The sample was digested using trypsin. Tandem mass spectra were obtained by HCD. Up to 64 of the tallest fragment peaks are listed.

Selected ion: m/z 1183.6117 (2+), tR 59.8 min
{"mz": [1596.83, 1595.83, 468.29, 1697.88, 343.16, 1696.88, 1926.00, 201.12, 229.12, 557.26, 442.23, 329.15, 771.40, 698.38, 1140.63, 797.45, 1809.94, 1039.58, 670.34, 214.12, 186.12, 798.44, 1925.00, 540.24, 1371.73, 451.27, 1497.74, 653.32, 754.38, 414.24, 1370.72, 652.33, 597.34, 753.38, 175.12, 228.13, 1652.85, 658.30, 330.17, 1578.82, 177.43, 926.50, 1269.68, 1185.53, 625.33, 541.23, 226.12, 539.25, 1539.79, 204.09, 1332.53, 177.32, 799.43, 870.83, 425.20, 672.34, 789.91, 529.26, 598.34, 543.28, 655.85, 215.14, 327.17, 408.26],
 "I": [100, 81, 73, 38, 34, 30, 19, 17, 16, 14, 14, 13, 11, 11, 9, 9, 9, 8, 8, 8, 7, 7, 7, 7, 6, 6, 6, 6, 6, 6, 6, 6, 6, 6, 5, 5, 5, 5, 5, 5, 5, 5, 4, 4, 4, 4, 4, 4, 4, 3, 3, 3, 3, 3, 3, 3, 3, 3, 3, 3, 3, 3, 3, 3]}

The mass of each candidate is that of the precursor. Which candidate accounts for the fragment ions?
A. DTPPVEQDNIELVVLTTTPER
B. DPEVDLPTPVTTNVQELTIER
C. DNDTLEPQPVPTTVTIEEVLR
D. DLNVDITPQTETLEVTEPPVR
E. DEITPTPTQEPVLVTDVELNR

Best fit: D
Looking at matched b and y ions, we get 1 for A, 4 for B, 1 for C, 20 for D and 2 for E.

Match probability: 99%
Identified fragments:
175.12 y1
468.29 y4
597.34 y5
698.38 y6
797.45 y7
926.50 y8
1039.58 y9
1140.63 y10
1269.68 y11
1370.72 y12
1595.83 y14
1696.88 y15
1809.94 y16
1925.00 y17
229.12 b2
343.16 b3
442.23 b4
557.26 b5
670.34 b6
771.40 b7
451.27 y4-NH3
1578.82 y14-NH3
789.91 y14-NH3(2+)
425.20 b4-NH3
539.25 b5-H2O
540.24 b5-NH3
652.33 b6-H2O
653.32 b6-NH3
753.38 b7-H2O
754.38 b7-NH3
201.12 a2
414.24 a4
529.26 a5
186.12 NV-CO internal
214.12 NV internal
215.14 IT internal
226.12 PQ internal
228.13 LN internal
327.17 TPQ internal
329.15 NVD internal
330.17 DIT internal
1371.73 y12 isotope
1596.83 y14 isotope
1697.88 y15 isotope